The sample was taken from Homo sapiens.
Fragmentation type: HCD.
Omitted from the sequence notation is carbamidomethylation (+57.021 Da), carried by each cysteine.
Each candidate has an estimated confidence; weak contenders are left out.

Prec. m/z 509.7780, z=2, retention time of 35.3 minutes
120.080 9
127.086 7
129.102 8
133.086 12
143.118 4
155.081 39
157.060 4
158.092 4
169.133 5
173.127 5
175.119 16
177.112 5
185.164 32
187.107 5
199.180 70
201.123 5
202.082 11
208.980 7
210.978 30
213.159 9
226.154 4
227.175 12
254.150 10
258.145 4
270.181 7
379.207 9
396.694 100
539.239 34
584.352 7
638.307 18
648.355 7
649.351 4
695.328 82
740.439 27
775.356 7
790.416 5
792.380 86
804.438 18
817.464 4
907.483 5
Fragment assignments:
- 120.080: imm. F
- 127.086: internal PG-CO
- 155.081: internal PG
- 158.092: y1-NH3
- 175.119: y1
- 199.180: a2
- 227.175: b2
- 254.150: internal PGV
- 379.207: y3
- 396.694: y7++
- 539.239: y4
- 638.307: y5
- 695.328: y6
- 775.356: y7-NH3
- 792.380: y7
Leading candidate: LIPGVCGFR (very strong)
Modifications: only the fixed ones; Intensity explained: 68%; Protein match: Kynureninase (KYNU, Q16719); Residues: 322-330; Protein's organism: Homo sapiens